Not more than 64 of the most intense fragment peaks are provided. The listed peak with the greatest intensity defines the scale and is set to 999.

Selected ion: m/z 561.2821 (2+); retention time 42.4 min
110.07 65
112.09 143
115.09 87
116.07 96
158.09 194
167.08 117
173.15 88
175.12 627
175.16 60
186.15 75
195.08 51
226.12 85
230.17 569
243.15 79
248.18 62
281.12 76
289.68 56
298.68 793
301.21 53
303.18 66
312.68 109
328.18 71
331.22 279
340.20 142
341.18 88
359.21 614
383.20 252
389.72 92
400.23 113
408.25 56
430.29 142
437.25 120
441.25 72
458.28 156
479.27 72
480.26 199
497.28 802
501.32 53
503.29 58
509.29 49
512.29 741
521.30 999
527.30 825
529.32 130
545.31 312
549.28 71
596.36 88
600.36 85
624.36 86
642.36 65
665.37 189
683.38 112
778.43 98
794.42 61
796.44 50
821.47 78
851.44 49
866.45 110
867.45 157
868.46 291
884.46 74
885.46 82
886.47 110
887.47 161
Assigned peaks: y1 +R 175.12 | y3 +GA 303.18 | y4 +P 400.23 | y5 +P 497.28 | b1 +(tmt)-E 359.21 | b2 +V 458.28 | y1-NH3 158.09 | y4-NH3 383.20 | y5-NH3 480.26 | y7-H3PO4 665.37 | b3-H3PO4 527.30 | b4-H3PO4 624.36 | b6-H3PO4 778.43 | a1 331.22 | a2 430.29 | precursor-H3PO4++ 512.29 | internal PGA 226.12 | immonium R-NH3 112.09 | whole tag 230.17
Best hit: (tmt)-EVS(ph)PPGAR (99%)
Molecular formula: C42[13C]4H78N12[15N]O17P; Calculated monoisotopic mass: 1120.5481 Da; Error: +1.4 ppm; Cleavages seen: 6 of 7; Protein's organism: Homo sapiens; Measured neutral mass: 1120.550 Da

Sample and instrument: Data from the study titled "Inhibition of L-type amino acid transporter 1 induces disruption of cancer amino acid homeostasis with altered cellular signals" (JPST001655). The analysed material came from Homo sapiens. Proteolysis was carried out with trypsin. Spectra from Q Exactive.